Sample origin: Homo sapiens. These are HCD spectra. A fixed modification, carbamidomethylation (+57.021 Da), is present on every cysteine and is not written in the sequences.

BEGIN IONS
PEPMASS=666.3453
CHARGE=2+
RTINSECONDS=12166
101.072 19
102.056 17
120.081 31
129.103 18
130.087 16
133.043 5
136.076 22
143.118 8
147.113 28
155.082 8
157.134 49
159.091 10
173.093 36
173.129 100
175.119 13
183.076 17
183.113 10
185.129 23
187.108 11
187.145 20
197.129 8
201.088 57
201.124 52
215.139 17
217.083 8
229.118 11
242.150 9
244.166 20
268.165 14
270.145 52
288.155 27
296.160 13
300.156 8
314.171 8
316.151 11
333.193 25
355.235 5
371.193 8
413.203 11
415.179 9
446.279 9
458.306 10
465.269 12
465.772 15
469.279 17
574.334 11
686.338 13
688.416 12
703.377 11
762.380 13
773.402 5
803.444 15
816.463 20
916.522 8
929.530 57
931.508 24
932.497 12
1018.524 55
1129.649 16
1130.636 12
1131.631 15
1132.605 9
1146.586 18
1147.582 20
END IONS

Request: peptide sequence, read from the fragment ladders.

The 2+ precursor ion, m/z 666.3453, has neutral mass 1330.676 Da.

Stepping through the y ions from the C-terminus, beginning from water plus a proton (19.018):
y1 147.113: +128.095 = K
y2 333.193: +186.080 = W
y3 446.279: +113.086 = L/I
y4 574.334: +128.055 = Q
y5 703.377: +129.043 = tentatively E
y6 816.463: +113.086 = L/I
y8 1018.524: +202.061 = tentatively A + M, or D + S, order unknown
Beyond the last y ion, up to the whole peptide (MH+): 313.16 = residues left unassigned

b series (read from the N-terminus; start 1.007, a proton):
b2 201.088: +200.081 = tentatively A + E, order unknown
b3 314.171: +113.083 = L/I

These singly charged ions give only part of the sequence: [200.081]L[202.061]L[129.043]QLWK. I and L are not distinguished.

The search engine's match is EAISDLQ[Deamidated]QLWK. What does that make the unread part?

Gap 200.081 -> EA (200.080)
Gap 202.061 -> SD (202.059)
Gap 129.043 -> Q[Deamidated] (129.043)
Its calculated mass is 1330.677 Da, and the precursor gives 1330.676.

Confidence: 95%
Assignments:
ion	m/z
imm(Q)	101.072
a1+	102.056
y1-H2O+	129.103
y1-NH3+	130.087
y1+	147.113
imm(W)	159.091
a2+	173.093
b2-H2O+	183.076
b2+	201.088
b3-H2O+	296.160
b3+	314.171
internal-ISD	316.151
y2+	333.193
internal-LQ[Deamidated]Q	371.193
y3+	446.279
y4+	574.334
y5+	703.377
y6+	816.463
y8+	1018.524